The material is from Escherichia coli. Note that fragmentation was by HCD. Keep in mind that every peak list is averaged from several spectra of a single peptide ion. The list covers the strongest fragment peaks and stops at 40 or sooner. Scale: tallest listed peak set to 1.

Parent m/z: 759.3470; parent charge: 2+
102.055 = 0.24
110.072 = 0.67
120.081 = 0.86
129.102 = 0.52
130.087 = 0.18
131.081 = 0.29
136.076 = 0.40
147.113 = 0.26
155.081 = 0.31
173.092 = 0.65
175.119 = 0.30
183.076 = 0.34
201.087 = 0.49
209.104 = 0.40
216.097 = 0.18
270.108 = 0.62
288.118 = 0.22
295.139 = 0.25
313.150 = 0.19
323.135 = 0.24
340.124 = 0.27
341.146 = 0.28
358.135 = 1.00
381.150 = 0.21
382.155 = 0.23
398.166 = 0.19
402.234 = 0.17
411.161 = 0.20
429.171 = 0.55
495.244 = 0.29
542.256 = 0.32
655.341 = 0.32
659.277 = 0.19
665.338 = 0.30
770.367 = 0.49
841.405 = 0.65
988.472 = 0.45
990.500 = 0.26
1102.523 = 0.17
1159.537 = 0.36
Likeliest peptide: EASAGNFADLLAHSD
Est. probability: 0.99
PTMs: none | Molecular formula: C64H96N18O25 | Calculated mass: 1516.6794 Da | Bonds covered: 11 of 14 | From protein: Glutaredoxin 2 (grxB, P0AC59) | Stretches of unproven order: E1-A2, H13-D15
Interpreted peaks: {"a_1": 102.055, "Imm-H": 110.072, "Imm-F": 120.081, "a_2": 173.092, "b_2-H2O": 183.076, "b_2": 201.087, "internal-AH": 209.104, "internal-SAG": 216.097, "b_3-H2O": 270.108, "b_3": 288.118, "y_3-H2O": 340.124, "b_4-H2O": 341.146, "y_3": 358.135, "b_5-H2O": 398.166, "y_4-H2O": 411.161, "y_4": 429.171, "y_5": 542.256, "y_6": 655.341, "b_7-H2O": 659.277, "y_7": 770.367, "y_8": 841.405, "y_9": 988.472, "y_10": 1102.523, "y_11": 1159.537}